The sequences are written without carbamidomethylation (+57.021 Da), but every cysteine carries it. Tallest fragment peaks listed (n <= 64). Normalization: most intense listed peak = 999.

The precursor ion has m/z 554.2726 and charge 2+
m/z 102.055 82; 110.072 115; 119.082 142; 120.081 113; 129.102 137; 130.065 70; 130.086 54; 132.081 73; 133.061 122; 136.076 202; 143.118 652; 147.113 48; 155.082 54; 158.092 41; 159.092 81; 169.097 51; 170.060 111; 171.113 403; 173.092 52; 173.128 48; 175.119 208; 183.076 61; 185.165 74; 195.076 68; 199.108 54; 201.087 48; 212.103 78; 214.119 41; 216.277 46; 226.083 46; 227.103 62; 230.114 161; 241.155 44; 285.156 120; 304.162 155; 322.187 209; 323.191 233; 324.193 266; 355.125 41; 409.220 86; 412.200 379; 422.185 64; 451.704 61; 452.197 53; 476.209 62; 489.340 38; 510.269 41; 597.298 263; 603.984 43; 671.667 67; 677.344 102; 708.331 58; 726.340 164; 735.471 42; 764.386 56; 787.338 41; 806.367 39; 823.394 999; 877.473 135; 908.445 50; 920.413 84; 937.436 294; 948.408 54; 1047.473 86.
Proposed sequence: AVNPESTFSR
Certainty: 0.99
Lower-ranked matches: none found
Formula: C47H74N14O17; Calculated monoisotopic mass: 1106.5356 Da; Bonds covered: 7 of 9; Measured neutral mass: 1106.531 Da; Residues whose order the peaks leave open: A1-V2, F8-S9
Fragment annotation: y7 823.394 | a2 143.118 | b2 171.113 | y7(2+) 412.200 | y8 937.436 | y5 597.298 | y1 175.119 | y6 726.340 | b3 285.156 | imm(F) 120.081 | y3 409.220 | y8-NH3 920.413 | imm(E) 102.055 | NP internal 212.103 | PE internal 227.103 | y6-H2O 708.331 | PE-CO internal 199.108 | y4 510.269 | VN internal 214.119 | y1-NH3 158.092 | y7-NH3 806.367

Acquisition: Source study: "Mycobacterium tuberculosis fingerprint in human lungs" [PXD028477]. Organisms in this study: Homo sapiens and Mycobacterium tuberculosis H37Rv. EBC lyophilised; 35 µg protein in 5% SDS, TCEP/chloroacetamide, S-Trap trypsin digestion; nanoLC C18 50 cm, 60 min gradient, Q Exactive HF-X DDA top12 HCD; Mascot search against human and M. tuberculosis H37Rv. Recorded for this sample: material: exhaled breath condensate; extract: total protein, trypsin digest. Proteins were proteolysed with trypsin. What were the spectra measured on? Q Exactive HF-X.